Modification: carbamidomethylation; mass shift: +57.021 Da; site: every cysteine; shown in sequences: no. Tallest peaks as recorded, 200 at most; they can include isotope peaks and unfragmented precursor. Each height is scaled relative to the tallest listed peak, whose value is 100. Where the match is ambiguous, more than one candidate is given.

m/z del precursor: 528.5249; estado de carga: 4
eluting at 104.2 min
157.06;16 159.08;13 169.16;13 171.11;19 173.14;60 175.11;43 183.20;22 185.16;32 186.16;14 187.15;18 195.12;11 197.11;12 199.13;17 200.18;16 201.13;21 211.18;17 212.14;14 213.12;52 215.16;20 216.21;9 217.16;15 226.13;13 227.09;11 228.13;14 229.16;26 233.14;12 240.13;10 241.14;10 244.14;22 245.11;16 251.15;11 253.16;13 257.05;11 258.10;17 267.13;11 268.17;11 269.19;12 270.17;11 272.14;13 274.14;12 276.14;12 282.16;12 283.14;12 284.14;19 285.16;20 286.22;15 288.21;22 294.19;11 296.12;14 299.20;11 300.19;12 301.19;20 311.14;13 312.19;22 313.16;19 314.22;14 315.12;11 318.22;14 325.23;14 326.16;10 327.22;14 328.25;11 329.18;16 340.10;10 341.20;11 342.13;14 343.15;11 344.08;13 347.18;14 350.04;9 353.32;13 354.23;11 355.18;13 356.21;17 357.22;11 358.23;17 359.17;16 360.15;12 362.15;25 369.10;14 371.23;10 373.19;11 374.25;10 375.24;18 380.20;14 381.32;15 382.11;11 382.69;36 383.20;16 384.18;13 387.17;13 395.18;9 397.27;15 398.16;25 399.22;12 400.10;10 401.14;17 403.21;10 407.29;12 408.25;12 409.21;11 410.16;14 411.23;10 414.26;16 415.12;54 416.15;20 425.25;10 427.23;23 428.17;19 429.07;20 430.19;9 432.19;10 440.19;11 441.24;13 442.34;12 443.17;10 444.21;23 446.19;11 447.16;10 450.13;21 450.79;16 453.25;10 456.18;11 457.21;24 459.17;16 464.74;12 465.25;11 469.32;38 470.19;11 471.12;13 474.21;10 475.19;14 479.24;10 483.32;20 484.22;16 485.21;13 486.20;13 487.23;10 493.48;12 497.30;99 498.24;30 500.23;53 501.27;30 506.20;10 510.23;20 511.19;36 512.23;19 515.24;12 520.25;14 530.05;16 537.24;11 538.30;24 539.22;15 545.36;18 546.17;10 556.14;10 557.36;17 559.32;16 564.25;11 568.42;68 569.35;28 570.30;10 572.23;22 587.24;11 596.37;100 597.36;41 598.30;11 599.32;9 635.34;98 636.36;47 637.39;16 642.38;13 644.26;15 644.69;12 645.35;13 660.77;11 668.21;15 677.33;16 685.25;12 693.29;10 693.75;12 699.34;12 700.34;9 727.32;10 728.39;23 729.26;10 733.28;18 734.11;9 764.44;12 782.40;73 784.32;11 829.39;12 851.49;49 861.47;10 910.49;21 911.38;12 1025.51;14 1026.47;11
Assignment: RGVLAVM(ox)PDMDKFPYTVR
P(correct): 50%
Other possibilities: RGVLAVMPDM(ox)DKFPYTVR (45%)
The peaks do not settle the modification site.
Protein match: Polyribonucleotide nucleotidyltransferase (pnp, Q8X9M3) | Position in protein: 409-426 | Protein's organism: Escherichia coli | Precursor neutral mass: 2110.070 Da
What each peak is for the leading candidate:
175.11  y1
274.14  y2
285.16  a3
375.24  y3
469.32  b9-H2O^2 or a5
497.30  b5
498.24  b5 13C
538.30  y4
596.37  b6
597.36  b6 13C
635.34  y5
782.40  y6
910.49  y7
911.38  y7 13C
1025.51  y8
1026.47  y8 13C

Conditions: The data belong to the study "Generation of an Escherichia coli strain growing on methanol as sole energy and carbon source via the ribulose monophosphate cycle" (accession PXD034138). The sample was sourced from Escherichia coli. Sample details: material: cells. enzyme=trypsin. The instrument was Orbitrap Fusion Lumos. Fragment masses are of low resolution, good to about 0.5 m/z.